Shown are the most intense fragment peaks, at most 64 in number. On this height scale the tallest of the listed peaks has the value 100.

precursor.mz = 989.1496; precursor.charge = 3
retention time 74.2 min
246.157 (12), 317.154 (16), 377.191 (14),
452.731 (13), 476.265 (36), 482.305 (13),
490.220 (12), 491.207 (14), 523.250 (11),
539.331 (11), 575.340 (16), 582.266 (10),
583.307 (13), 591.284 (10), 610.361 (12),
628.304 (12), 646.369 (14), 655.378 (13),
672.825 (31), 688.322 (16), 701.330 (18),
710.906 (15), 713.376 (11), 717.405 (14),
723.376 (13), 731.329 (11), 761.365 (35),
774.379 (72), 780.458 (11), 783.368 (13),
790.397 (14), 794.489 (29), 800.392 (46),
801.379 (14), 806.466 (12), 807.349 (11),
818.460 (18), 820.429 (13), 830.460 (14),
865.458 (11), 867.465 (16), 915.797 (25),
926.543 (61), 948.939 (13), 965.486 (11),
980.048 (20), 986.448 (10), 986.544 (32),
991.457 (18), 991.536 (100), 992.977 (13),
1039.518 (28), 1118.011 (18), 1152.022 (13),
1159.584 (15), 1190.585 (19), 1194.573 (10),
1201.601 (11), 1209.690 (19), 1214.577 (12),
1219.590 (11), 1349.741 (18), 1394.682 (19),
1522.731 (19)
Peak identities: 800.392 = b7, 476.265 = y4, 1522.731 = y14, 1190.585 = y11, 1394.682 = y13, 701.330 = b6, 818.460 = y8, 575.340 = y5, 1159.584 = y22-H2O^2, 717.405 = y7, 377.191 = y3, 646.369 = y6, 783.368 = b7-NH3, 246.157 = y2
Hits: {"QWVDTAVSTENLVQGFDQETAAVVMAR": "highly likely"}
Mods: none | Matched intensity: 22%

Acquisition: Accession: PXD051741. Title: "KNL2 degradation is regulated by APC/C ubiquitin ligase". The sample under study is from Arabidopsis thaliana. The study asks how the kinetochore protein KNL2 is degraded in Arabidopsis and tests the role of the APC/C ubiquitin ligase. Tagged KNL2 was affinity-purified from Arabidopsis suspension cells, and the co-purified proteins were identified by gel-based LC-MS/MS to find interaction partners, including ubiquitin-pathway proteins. Sample conditions: extract: IgG bead affinity purification, in-gel tryptic digest. Proteins were proteolysed with trypsin. Spectra from maXis.